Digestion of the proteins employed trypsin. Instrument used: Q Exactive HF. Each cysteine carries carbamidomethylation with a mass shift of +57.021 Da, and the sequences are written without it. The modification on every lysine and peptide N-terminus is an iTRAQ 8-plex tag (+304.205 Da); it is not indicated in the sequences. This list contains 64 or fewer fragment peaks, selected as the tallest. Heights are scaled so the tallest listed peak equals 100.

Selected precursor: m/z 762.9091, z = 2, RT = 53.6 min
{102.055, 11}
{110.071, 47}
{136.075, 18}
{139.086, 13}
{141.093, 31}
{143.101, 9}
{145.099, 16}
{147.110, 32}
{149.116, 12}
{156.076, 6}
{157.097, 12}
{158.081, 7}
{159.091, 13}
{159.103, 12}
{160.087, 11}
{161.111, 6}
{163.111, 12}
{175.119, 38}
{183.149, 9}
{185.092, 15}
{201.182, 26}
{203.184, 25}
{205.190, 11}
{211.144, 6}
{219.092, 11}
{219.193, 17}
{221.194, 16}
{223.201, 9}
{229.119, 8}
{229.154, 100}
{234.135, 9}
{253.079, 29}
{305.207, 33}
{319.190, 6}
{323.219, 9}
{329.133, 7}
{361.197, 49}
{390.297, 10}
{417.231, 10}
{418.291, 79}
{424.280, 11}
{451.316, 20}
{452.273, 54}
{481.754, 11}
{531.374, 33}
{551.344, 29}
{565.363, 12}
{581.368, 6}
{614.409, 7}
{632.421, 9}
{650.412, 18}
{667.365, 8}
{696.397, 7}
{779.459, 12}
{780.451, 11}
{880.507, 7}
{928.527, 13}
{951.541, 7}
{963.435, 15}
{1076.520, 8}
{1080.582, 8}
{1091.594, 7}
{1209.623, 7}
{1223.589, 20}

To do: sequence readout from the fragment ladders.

Charge 2+ and m/z 762.9091 put the neutral mass of the precursor at 1523.804 Da.

b-ion ladder, read starting at the N-terminus, from a single proton (1.007):
b1 452.273: +451.266 = F with the terminal +304.21
b2 551.344: +99.071 = V
b3 650.412: +99.068 = V
b4 779.459: +129.047 = E
b5 880.507: +101.048 = T
b6 951.541: +71.034 = A
b7 1080.582: +129.041 = E
b8 1209.623: +129.041 = E
From the last b ion up to MH+ less water: 297.18 = residues left unassigned

What the steps support is FVVETAEE[gap 297.18]; they leave the rest open.

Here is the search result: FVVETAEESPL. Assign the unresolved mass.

- SPL: calculated 297.169, observed 297.18
The peptide's calculated mass is 1523.803 Da.

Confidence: secure
Matched peaks: 102.055 = imm. E, 211.144 = y2-H2O, 229.154 = y2, 424.280 = a1, 452.273 = b1, 551.344 = b2, 650.412 = b3, 779.459 = b4, 880.507 = b5, 951.541 = b6, 1080.582 = b7, 1209.623 = b8